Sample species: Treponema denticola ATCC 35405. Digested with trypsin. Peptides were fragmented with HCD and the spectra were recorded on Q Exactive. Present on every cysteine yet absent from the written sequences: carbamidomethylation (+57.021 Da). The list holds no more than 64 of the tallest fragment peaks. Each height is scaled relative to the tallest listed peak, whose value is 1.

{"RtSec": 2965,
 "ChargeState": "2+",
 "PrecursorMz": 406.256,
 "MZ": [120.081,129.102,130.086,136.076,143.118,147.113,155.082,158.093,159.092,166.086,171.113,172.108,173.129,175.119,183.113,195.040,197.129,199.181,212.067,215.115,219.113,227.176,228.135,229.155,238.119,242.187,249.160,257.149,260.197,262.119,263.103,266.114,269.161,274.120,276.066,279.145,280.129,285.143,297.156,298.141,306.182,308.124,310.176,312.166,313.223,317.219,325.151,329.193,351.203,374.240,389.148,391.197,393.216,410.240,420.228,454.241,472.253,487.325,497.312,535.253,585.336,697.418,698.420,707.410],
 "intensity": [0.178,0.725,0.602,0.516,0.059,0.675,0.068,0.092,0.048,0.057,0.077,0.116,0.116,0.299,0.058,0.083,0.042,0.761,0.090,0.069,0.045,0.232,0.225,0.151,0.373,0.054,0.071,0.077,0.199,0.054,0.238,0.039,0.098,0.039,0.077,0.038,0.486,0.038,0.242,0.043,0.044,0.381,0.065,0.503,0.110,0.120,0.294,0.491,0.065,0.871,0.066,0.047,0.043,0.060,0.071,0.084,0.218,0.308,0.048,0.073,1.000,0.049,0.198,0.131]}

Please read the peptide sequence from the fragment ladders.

The precursor sits at m/z 406.256 with charge 2+, so the neutral mass is 810.497 Da.

y series, C-terminal residue first, counted from water plus a proton (19.018):
y1 175.119: +156.101 = R
y3 329.193: +154.074 = perhaps G + P (order unknown)
y4 472.253: +143.060 = E(+14.02)
y5 585.336: +113.083 = L/I
y6 698.420: +113.084 = L/I
Beyond the last y ion, up to the whole peptide (MH+): 113.08 = L/I

So far the sequence reads LLLE[Methyl][154.074]R, with masses in place of the unread parts. L = Leu or Ile.

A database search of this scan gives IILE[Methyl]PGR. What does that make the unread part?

- PG: calculated 154.074, observed 154.074
Whole peptide: calculated 810.496 Da, measured 810.497.

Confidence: 90%
Ions assigned:
y1: 175.119
y3: 329.193
y4: 472.253
y5: 585.336
y6: 698.420
b2: 227.176
y1-NH3: 158.093
y2-NH3: 215.115
y3-NH3: 312.166
y4-H2O: 454.241
a2: 199.181
E[Methyl]PG-H2O internal: 280.129
E[Methyl]PG internal: 298.141